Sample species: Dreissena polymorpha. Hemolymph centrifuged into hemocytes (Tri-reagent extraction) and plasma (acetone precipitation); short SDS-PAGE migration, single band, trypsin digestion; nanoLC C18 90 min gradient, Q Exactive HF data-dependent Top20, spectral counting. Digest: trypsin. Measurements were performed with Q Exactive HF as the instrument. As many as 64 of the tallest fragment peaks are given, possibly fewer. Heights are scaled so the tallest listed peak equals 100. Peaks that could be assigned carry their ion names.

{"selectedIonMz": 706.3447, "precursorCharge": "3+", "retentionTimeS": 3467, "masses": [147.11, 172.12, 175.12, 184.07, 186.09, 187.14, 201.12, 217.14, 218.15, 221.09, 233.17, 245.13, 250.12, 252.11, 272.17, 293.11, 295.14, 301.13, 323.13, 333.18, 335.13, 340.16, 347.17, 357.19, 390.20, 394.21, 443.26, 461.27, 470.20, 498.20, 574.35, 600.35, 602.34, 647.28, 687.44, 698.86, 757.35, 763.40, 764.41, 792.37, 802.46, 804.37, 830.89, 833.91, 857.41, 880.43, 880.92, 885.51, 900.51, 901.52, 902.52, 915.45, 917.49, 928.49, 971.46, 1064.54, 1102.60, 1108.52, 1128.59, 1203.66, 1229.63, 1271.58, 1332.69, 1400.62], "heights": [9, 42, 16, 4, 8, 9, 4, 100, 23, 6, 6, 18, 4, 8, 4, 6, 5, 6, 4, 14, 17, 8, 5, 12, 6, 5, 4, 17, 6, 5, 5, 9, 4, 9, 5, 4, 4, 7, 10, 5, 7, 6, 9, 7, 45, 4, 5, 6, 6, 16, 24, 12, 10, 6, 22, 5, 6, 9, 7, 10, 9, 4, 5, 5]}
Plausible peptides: unknown
Neutral mass: 2116.012 Da